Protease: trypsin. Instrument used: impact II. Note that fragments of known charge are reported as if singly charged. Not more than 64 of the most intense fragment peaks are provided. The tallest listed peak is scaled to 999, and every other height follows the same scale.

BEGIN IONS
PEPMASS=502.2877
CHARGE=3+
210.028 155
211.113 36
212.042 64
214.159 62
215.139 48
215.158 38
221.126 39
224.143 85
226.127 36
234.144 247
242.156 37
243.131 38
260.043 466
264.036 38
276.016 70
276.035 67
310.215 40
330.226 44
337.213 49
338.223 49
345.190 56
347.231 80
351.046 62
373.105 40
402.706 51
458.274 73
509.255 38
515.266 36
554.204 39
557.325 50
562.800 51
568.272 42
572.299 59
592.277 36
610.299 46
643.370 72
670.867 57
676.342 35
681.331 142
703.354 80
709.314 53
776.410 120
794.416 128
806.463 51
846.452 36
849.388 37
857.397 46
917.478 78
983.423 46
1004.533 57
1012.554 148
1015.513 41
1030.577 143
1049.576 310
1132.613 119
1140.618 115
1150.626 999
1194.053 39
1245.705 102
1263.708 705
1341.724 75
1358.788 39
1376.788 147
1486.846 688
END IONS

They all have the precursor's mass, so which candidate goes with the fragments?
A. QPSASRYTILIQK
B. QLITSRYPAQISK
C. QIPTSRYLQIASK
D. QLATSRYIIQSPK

Answer: B
b and y ions matched to peaks: 2 for A, 8 for B, 4 for C and 2 for D.

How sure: 99%
Marked peaks: a(2) at 214.159, internal IT at 215.139, b(2)-H2O at 224.143, y(2) at 234.144, internal TSR at 345.190, y(3) at 347.231, internal ITSR at 458.274, y(6) at 643.370, b(12)-H2O^2 at 670.867, b(9)-H2O at 1012.554, b(9) at 1030.577, y(9) at 1049.576, y(10)-H2O at 1132.613, b(10)-H2O at 1140.618, y(10) at 1150.626, y(11)-H2O at 1245.705, y(11) at 1263.708, b(12)-NH3 at 1341.724, y(12)-H2O at 1358.788, y(12) at 1376.788